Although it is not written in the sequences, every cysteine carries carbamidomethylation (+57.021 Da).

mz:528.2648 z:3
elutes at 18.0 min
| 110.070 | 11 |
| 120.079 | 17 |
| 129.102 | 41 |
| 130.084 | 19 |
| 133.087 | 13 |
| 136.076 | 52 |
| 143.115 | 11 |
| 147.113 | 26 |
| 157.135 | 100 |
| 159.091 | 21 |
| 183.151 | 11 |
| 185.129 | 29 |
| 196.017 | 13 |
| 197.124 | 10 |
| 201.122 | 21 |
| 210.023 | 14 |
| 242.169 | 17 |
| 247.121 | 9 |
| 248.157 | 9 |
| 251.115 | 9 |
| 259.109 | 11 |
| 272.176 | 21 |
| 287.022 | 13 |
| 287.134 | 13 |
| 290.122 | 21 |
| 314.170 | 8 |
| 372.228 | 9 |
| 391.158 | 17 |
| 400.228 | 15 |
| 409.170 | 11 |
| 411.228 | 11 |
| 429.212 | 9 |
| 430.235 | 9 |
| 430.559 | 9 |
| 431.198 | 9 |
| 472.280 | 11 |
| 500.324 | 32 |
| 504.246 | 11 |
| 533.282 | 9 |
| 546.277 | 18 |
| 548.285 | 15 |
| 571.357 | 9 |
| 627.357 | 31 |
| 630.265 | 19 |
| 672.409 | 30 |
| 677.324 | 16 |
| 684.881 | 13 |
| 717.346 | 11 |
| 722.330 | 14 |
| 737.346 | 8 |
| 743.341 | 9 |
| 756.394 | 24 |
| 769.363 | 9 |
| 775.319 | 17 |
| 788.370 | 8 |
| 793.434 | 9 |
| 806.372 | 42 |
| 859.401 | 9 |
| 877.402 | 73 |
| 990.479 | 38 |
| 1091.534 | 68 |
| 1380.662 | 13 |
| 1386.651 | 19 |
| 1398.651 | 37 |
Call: AIGSYTLAEEHYTK [firm]
Calculated mass: 1581.7675 Da
Precursor error: +3.2 ppm
Intensity explained: 50%
Bonds covered: 10 of 13
Protein: Tetratricopeptide repeat protein (COK81_14805, A0A9X7B0F1)
Location: 103-116
Taxon: Bacillus thuringiensis
Neutral mass: 1581.773 Da
Residues whose order the peaks leave open: A1-I2, G3-Y5
Labelled peaks:
H immonium	110.07
y1-H2O	129.10
Y immonium	136.08
y1	147.11
a2	157.14
b2	185.13
y2	248.16
internal LAE	314.17
internal GSYT	409.17
y3	411.23
y9^2+	546.28
y4	548.29
y5	677.32
y6-H2O	788.37
y6	806.37
y7-H2O	859.40
y7	877.40
y8	990.48
y9	1091.53
y12-H2O	1380.66
y12	1398.65

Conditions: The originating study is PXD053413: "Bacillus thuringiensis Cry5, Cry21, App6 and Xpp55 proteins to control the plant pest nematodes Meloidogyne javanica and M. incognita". The biological source of the sample is Bacillus thuringiensis. enzyme=trypsin. Spectrometer: TripleTOF 6600.